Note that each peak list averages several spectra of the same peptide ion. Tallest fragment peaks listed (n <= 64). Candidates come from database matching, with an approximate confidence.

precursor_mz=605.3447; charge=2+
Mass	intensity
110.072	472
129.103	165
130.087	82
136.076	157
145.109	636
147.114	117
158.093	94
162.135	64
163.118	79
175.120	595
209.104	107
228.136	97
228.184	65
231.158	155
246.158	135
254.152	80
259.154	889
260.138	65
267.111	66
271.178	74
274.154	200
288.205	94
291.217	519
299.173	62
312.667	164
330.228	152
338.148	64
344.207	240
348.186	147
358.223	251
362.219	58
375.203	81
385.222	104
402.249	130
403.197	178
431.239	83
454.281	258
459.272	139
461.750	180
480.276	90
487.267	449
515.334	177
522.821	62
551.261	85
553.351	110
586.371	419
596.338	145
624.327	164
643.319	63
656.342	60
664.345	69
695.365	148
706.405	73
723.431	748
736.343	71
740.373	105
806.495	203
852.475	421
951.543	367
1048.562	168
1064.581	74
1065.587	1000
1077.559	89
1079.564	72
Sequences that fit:
1) [iTRAQ4plex]-NVEHALNLR | 0.99
Molecular formula: C49[13C]3H88N17[15N]O15; Calculated monoisotopic mass: 1208.6748 Da; Share of listed intensity explained: 62%
Peaks accounted for: 110.072 -> H immonium | 145.109 -> tag ion | 158.093 -> y1-17 | 175.120 -> y1 | 209.104 -> int. HA | 228.136 -> int. LN | 231.158 -> a1 | 259.154 -> b1 | 267.111 -> int. EH | 271.178 -> y2-17 | 288.205 -> y2 | 299.173 -> int. ALN | 312.667 -> b4^2+ | 330.228 -> a2 | 338.148 -> int. EHA | 348.186 -> b5^2+ | 358.223 -> b2 | 362.219 -> y6^2+ | 385.222 -> y3-17 | 402.249 -> y3 | 459.272 -> a3 | 461.750 -> b7^2+ | 487.267 -> b3 | 515.334 -> y4 | 586.371 -> y5 | 596.338 -> prec-18^2+ | 624.327 -> b4 | 695.365 -> b5 | 706.405 -> y6-17 | 723.431 -> y6 | 852.475 -> y7 | 951.543 -> y8

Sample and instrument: In terms of species, the sample is from Plasmodium falciparum. Note that fragmentation was by HCD.